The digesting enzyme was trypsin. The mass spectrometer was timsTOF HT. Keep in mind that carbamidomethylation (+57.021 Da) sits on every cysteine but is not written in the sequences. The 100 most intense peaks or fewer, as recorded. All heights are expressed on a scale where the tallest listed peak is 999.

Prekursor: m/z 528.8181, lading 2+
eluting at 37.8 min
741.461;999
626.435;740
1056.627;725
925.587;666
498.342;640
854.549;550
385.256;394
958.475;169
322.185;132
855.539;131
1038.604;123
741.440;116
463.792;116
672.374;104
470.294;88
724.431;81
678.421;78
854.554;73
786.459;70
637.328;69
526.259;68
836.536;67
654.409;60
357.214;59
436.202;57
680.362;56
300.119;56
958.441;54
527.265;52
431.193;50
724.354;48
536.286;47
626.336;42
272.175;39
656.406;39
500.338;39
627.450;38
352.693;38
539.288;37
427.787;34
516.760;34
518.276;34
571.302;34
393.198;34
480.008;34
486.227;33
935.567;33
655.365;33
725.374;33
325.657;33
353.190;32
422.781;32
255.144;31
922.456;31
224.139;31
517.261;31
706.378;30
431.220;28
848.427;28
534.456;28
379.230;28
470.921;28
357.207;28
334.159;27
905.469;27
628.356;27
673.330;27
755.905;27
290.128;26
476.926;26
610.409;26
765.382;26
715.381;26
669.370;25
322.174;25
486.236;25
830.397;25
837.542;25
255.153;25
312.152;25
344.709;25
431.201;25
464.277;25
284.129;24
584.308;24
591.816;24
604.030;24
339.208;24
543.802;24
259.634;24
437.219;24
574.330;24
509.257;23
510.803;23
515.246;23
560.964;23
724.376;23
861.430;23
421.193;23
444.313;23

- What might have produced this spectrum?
  MALDKILPR - 99%

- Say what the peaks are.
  [(741.461, "y_6"), (626.435, "y_5"), (1056.627, "precursor"), (925.587, "y_8"), (498.342, "y_4"), (854.549, "y_7"), (385.256, "y_3"), (672.374, "b_6"), (470.294, "internal-LDKI"), (724.431, "y_6-NH3"), (836.536, "y_7-H2O"), (357.214, "internal-LDK"), (431.193, "b_4"), (272.175, "y_2"), (255.144, "y_2-NH3"), (837.542, "y_7-H2O 13C")]

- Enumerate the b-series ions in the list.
  b4 and b6.

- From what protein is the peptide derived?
  5'-nucleotidase SurE (surE, A0A3M7TED2), residues 80 to 88.

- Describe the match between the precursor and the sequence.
  Taking 528.8153 as the calculated m/z, the error equals +5.2 ppm.

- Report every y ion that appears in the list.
  y2, y3, y4, y5, y6, y7 and y8.